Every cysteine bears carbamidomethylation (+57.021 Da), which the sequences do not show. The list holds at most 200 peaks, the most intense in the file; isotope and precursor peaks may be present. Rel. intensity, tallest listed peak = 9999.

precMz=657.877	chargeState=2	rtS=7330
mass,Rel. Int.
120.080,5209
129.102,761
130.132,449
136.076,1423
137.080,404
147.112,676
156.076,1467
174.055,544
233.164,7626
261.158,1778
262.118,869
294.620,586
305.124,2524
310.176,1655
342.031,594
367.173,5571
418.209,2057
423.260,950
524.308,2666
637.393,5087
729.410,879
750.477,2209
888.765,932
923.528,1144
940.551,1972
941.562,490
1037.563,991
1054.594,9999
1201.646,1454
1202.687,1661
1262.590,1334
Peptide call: LFNW[Trp->Kynurenin]LLTLYK, probability 90%
Modified residues: oxidation to kynurenine on W4; Chemical formula: C66H99N13O15; Calculated mass: 1313.7384 Da; Bond coverage: 8 of 9; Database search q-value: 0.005; Source protein: Probable quinol oxidase subunit 1 (qoxB, Q99V37); Position in protein: 358-367; Stretches of unproven order: L1-F2
Annotated peaks: {"120.080": "immonium F", "129.102": "y1-H2O", "136.076": "immonium Y", "137.080": "immonium Y M+1", "147.112": "y1", "233.164": "a2", "261.158": "b2", "262.118": "int FN", "305.124": "int NW[Trp->Kynurenin]", "310.176": "y2", "418.209": "int NW[Trp->Kynurenin]L", "423.260": "y3", "524.308": "y4", "637.393": "y5", "750.477": "y6", "923.528": "y7-NH3", "940.551": "y7", "941.562": "y7 M+1", "1037.563": "y8-NH3", "1054.594": "y8"}

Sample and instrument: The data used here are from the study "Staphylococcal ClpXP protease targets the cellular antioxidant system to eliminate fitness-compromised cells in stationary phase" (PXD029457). Sample species: Staphylococcus aureus. The protein sample was treated with trypsin for digestion. These spectra were measured on Orbitrap Fusion Lumos.